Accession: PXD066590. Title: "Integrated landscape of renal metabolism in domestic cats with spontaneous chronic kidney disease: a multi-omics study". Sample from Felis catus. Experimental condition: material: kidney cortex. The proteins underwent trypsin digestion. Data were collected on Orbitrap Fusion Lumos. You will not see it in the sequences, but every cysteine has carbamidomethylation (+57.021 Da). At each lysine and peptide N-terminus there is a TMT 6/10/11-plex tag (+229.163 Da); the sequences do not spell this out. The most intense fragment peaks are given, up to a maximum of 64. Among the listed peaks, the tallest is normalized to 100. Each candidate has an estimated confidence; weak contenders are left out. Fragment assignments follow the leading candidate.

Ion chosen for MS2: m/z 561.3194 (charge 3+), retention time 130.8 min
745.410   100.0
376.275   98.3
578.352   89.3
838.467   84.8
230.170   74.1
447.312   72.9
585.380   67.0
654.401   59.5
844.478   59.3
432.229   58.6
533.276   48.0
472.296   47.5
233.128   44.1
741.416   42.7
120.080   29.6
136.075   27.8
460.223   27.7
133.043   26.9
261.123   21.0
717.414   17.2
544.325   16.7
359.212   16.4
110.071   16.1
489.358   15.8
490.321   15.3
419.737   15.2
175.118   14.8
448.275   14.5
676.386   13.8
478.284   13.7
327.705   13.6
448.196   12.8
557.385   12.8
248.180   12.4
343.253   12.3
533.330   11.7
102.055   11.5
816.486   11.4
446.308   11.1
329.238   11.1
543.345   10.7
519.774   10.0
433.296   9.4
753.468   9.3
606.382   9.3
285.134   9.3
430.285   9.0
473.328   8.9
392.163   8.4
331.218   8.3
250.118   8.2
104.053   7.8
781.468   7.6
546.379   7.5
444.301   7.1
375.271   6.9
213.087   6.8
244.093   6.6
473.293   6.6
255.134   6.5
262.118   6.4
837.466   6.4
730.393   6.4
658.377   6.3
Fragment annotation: 745.410 = b4, 376.275 = y1, 578.352 = y3, 838.467 = y5, 230.170 = tag ion, 447.312 = y2, 585.380 = b3, 844.478 = b5, 472.296 = b2, 233.128 = internal PY-CO, 741.416 = y4, 136.075 = immonium Y, 133.043 = immonium C(cam), 261.123 = internal PY, 717.414 = a4, 359.212 = b1, 419.737 = y5++, 557.385 = a3, 102.055 = immonium E, 816.486 = a5, 430.285 = y2-NH3, 392.163 = internal PYM, 331.218 = a1, 104.053 = immonium M, 444.301 = a2
Possible identities:
- ELICVPYMAK [50%]
- EIICVPYMAK [50%]
Neutral mass: 1680.936 Da